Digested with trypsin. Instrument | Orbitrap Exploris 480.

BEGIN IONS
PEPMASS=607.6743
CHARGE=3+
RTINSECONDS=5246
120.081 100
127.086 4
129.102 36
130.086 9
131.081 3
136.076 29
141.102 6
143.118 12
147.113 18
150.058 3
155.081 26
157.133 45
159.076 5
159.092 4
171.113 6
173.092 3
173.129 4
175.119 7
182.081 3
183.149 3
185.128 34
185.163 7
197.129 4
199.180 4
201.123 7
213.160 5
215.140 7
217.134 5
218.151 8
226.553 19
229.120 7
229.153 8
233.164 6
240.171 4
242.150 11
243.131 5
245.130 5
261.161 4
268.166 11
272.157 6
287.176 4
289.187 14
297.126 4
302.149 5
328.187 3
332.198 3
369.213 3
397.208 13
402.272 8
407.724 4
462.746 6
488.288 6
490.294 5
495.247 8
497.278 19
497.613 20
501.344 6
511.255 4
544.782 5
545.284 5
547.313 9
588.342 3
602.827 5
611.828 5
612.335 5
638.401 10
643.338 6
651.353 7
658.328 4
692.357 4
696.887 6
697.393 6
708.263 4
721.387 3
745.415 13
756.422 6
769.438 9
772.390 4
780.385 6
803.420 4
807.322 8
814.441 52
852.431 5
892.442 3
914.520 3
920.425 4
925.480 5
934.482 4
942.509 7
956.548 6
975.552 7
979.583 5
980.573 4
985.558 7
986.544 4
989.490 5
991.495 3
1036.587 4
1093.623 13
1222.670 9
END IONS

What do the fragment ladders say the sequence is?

Since the precursor at m/z 607.6743 has charge 3+, its neutral mass is 1820.001 Da.

y ladder (C-terminus first), start = water + proton (19.018):
y1 147.113: +128.095 = K
y2 218.151: +71.038 = A
y3 289.187: +71.036 = A
y4 402.272: +113.085 = L/I
y5 501.344: +99.072 = V
y6 638.401: +137.057 = H
y7 769.438: +131.037 = M
y9 979.583: +210.145 = a mass that would fit L/I + P
y10 1036.587: +57.004 = G
y11 1093.623: +57.036 = G
y12 1222.670: +129.047 = possibly E
Last y -> MH+ (whole peptide): 598.34 = residues left unassigned

b ions: N-terminus first, starting mass one proton (1.007):
b2 185.128: +184.121 = a mass that would fit A + L/I
b3 332.198: +147.070 = F

From b 332.198, y 1222.670 and the neutral mass: 267.15 = residues left unassigned

Result: <184.121>F<267.15><129.047>GG<210.145>MHVLAAK, incomplete where a mass is shown. Each L may be isoleucine.

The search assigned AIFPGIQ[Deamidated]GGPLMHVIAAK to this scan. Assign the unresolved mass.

- AI: calculated 184.121, observed 184.121
- PGI: calculated 267.158, observed 267.15
- Q[Deamidated]: calculated 129.043, observed 129.047
- PL: calculated 210.137, observed 210.145
Whole peptide: calculated 1820.002 Da, measured 1820.001.

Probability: 99%
Peak identities:
- immonium F, 120.081
- y1-H2O, 129.102
- y1-NH3, 130.086
- y1, 147.113
- a2, 157.133
- b2, 185.128
- y2-NH3, 201.123
- y2, 218.151
- int PGI, 268.166
- y3-NH3, 272.157
- y3, 289.187
- int FPG, 302.149
- b3, 332.198
- int PGIQ[Deamidated], 397.208
- y4, 402.272
- y9++, 490.294
- y15+++, 497.278
- y15+++ isotope, 497.613
- y5, 501.344
- int PGIQ[Deamidated]GG, 511.255
- y11++, 547.313
- y12++, 611.828
- y12++ isotope, 612.335
- y6, 638.401
- y14++, 696.887
- y14++ isotope, 697.393
- y15++, 745.415
- y7, 769.438
- y9, 979.583
- y10, 1036.587
- y11, 1093.623
- y12, 1222.670